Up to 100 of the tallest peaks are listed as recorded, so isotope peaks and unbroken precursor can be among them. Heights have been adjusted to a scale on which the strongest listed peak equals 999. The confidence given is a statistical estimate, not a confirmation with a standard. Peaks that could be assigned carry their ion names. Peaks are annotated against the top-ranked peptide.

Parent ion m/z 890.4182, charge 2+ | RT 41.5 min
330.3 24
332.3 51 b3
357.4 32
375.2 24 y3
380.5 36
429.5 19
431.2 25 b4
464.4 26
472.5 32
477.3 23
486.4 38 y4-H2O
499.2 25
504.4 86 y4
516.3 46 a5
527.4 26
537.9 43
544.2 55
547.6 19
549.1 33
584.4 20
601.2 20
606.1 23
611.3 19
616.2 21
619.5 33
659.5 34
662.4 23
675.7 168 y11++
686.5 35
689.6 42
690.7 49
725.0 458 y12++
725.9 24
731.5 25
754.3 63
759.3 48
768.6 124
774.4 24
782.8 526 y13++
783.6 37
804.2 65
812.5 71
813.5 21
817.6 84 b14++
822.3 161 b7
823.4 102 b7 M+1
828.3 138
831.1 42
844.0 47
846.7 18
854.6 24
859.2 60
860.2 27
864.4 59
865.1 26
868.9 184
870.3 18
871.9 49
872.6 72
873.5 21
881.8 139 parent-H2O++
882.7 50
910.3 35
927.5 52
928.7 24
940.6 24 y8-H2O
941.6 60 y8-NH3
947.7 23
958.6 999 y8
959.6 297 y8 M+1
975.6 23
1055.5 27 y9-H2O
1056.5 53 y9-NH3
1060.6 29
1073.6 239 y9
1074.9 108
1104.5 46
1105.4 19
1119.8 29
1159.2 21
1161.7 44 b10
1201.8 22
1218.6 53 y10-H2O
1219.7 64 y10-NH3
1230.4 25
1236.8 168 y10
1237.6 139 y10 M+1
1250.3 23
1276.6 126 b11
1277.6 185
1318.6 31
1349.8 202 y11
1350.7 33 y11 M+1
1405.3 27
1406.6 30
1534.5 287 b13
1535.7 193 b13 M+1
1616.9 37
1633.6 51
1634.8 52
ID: TDDVLYDPNKDEEVK
P(correct): 0.99
Other contenders: nothing close
PTMs: none
Molecular formula: C76H118N18O31
Error: +0.5 ppm
Share of listed intensity explained: 63%
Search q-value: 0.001
Protein match: Elongation factor G (SAMN02745229_02341, A0A1M5ZJ88)
Protein's organism: Butyrivibrio fibrisolvens
Precursor neutral mass: 1778.822 Da
Order not shown by the fragments: T1-D2, P8-K10

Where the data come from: The peptides result from digestion with trypsin. Fragmentation was carried out by CID. Fragments were measured at unit resolution, so match them within 0.5 m/z.